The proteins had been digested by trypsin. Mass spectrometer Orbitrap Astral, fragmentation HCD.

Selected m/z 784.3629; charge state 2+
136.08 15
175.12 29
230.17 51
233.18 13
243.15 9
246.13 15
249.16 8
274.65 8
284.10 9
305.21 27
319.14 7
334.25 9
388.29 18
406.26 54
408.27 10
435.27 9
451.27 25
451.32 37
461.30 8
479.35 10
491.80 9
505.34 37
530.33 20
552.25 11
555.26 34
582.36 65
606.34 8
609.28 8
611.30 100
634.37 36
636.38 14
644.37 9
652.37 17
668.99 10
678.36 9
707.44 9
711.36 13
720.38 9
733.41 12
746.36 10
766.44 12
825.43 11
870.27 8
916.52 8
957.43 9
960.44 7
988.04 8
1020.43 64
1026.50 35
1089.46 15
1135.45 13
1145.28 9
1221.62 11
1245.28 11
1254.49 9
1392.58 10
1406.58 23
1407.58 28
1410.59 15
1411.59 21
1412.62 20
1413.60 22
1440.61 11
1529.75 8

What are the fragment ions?
136.08 -> imm. Y; 175.12 -> y(1); 305.21 -> cleaved tag; 451.27 -> y(3); 611.30 -> y(4); 711.36 -> b(4); 957.43 -> b(6); 1020.43 -> y(7); 1135.45 -> y(8)

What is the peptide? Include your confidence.
[+304.2071]-GADYMDC[+57.0215]LYR [99%]